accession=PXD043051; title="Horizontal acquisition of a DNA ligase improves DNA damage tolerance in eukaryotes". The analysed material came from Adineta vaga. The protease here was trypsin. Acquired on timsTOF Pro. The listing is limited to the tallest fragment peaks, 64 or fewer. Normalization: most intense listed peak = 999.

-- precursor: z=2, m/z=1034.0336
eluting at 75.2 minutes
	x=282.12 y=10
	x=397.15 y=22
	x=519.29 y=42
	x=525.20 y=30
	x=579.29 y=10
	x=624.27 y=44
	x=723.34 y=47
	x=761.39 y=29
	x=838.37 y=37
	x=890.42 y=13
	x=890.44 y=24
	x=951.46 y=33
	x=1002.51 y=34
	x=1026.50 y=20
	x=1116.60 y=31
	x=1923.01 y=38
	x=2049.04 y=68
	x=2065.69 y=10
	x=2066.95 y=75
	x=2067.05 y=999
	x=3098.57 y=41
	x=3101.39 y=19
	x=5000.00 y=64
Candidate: SGHDQVVDILLENGAPFGAK, 50%; else SGHDQVVDLLLENGAPFGAK, 50%
I/L variants: identical fragment masses.
What each peak is for the leading candidate: y5 (519.29), y8 (761.39), y9 (890.44), y11 (1116.60), y18 (1923.01), b3 (282.12), b4 (397.15), b5 (525.20), b6 (624.27), b7 (723.34), b8 (838.37), b9 (951.46), precursor (2067.05)